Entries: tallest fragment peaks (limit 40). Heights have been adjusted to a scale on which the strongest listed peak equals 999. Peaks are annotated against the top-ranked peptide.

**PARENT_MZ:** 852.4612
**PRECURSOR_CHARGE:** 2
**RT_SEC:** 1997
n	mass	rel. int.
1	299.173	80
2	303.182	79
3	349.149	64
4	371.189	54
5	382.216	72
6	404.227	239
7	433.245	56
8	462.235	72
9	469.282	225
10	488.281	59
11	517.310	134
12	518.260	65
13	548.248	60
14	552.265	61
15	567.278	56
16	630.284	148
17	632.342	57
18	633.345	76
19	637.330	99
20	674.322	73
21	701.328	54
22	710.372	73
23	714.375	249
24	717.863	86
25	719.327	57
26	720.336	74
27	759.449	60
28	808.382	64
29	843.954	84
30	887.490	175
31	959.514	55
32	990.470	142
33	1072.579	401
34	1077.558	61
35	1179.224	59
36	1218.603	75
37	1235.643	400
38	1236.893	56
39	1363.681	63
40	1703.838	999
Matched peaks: {"299.17": "int(VAQ)", "303.18": "y2", "349.15": "int(YNA)", "404.23": "y3", "462.24": "int(VAQY)", "469.28": "b5", "517.31": "y4", "632.34": "b6", "717.86": "y12++", "843.95": "prec-NH3++", "887.49": "y7", "1072.58": "y9", "1218.60": "y10-NH3", "1235.64": "y10", "1363.68": "y11"}
Proposed peptide: AVVAQYNAEQLITQR
Probability: 99%
Calculated monoisotopic mass: 1702.9002 Da; Mass error: +4.5 ppm; Bonds covered: 8 of 14; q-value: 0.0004; Protein match: Prohibitin (CHLRE_12g519350v5, A8J633); Location: 137-151; Species: Chlamydomonas reinhardtii; Order not shown by the fragments: A1-V3, N7-A8, E9-L11, Q14-R15

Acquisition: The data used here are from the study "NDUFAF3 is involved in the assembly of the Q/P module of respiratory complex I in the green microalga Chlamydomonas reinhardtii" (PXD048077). Taxon: Chlamydomonas reinhardtii. Experimental condition: material: purified mitochondria; extract: immunoprecipitation eluate. The peptides result from digestion with trypsin. Mass spectrometer used: Q Exactive.